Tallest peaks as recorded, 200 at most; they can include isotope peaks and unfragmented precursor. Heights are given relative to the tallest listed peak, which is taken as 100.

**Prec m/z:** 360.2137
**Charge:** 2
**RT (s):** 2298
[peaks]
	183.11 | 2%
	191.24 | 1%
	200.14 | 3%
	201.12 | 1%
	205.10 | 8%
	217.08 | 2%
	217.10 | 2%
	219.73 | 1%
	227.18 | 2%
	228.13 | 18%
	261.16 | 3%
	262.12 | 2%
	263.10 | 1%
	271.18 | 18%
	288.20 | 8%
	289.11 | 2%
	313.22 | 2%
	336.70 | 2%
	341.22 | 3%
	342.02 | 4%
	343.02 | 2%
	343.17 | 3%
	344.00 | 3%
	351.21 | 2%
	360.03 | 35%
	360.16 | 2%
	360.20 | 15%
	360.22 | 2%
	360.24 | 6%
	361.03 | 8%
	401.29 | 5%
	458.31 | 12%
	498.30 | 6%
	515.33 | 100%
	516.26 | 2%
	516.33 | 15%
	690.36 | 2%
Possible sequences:
#1 GFGGILR, confident, 98%
PTMs: none; Chemical formula: C33H54N10O8; Precursor mass error: +0.3 ppm; Matched intensity: 65%; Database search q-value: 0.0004; Protein match: L-aspartate oxidase (nadB, Q8KEX1); Position in protein: 259-265
Ion assignments:
y2+: 288.20
y3+: 401.29
y4+: 458.31
y5+: 515.33
b2+: 205.10
b3+: 262.12
y2-NH3+: 271.18
y5-NH3+: 498.30
p-H2O++: 351.21
int. IL: 227.18
int. GGI: 228.13
int. GGIL: 341.22
y5+ isotope: 516.33

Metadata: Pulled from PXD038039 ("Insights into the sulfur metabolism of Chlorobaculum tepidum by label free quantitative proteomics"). The sample comes from Chlorobaculum tepidum TLS. The sample: material: extracellular sulfur globules; time: 40 hours post incubation. Cleaved with trypsin. Fragmentation was carried out by HCD.